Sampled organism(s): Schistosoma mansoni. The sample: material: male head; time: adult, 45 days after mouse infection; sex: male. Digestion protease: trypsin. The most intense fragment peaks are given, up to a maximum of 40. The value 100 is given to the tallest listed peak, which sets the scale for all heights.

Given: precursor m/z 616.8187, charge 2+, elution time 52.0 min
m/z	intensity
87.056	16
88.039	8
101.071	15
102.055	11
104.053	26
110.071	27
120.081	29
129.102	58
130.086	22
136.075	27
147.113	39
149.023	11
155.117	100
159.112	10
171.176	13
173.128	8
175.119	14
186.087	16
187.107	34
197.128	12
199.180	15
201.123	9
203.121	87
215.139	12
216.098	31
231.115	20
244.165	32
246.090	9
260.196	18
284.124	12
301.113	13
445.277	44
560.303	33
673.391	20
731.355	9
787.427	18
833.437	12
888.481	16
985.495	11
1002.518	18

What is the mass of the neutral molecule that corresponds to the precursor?
First m/z − 1.00728, then × 2: 1231.623 Da.

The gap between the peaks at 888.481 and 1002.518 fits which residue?
The peaks are 114.037 apart, matching asparagine (N) with residue mass 114.043.

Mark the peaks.
y1+ +K (147.11); y2+ +L (260.20); y4+ +GQ (445.28); y5+ +D (560.30); y6+ +I (673.39); y7+ +N (787.43); y8+ +T (888.48); y9+ +N (1002.52); b2+ +VM (231.12); y1-H2O+ (129.10); y1-NH3+ (130.09); y9-NH3+ (985.50); a2+ (203.12); internal DGQ (301.11); Imm-N (87.06); Imm-D (88.04); Imm-Q (101.07); Imm-M (104.05)

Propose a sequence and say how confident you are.
- VMNTNIDGQLK | 99%

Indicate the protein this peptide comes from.
Small ribosomal subunit protein uS13 (G4VH28), residues 15 to 25.

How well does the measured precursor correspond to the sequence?
The deviation from the calculated m/z of 616.8188 is -0.2 ppm.

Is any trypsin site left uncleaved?
Missed sites: 0.